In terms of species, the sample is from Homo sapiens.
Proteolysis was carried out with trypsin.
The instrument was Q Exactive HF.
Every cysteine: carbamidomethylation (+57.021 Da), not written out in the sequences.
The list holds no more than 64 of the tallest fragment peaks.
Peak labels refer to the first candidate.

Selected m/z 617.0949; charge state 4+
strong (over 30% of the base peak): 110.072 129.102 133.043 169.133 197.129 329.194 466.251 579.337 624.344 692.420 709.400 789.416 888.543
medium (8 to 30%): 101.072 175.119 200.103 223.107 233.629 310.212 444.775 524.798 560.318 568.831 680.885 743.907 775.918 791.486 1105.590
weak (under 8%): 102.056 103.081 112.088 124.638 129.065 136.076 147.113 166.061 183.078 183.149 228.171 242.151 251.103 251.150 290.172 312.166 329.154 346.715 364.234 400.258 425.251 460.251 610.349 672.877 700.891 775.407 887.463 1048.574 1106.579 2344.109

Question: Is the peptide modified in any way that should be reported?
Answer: No, none.

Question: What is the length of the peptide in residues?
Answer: Length: 23 residues.

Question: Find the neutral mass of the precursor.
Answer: Applying (m/z − 1.00728) × 4 yields 2464.350 Da.

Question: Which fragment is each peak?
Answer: y1 = 175.119 | y3 = 329.194 | y4 = 466.251 | y4^2 = 233.629 | y5 = 579.337 | y5^2 = 290.172 | y6 = 692.420 | y6^2 = 346.715 | y7 = 791.486 | y8 = 888.543 | y8^2 = 444.775 | y10 = 1105.590 | b2 = 228.171 | b8^2 = 425.251 | b10^2 = 524.798 | b11^2 = 560.318 | b12^2 = 624.344 | b13^2 = 680.885 | b14^2 = 709.400 | b15^2 = 789.416 | y3-17 = 312.166 | b14-17^2 = 700.891 | int PV-28 = 169.133 | int PV = 197.129 | int QA = 200.103 | int LQ = 242.151 | int IH = 251.150 | int PVI = 310.212 | int IIH = 364.234 | immonium Q = 101.072 | immonium H = 110.072 | immonium R-17 = 112.088 | immonium C(cam) = 133.043

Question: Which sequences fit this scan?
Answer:
1. KVLQATAHAQAQLGCPVIIHPGR, 0.99

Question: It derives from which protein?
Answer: N-acetyltaurine hydrolase (PTER, Q96BW5), residues 182 to 204.

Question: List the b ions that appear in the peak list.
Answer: b2, b8, b10, b11, b12, b13, b14 and b15.

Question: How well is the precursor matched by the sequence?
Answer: Compared with the calculated m/z (617.0944), the error amounts to +0.8 ppm.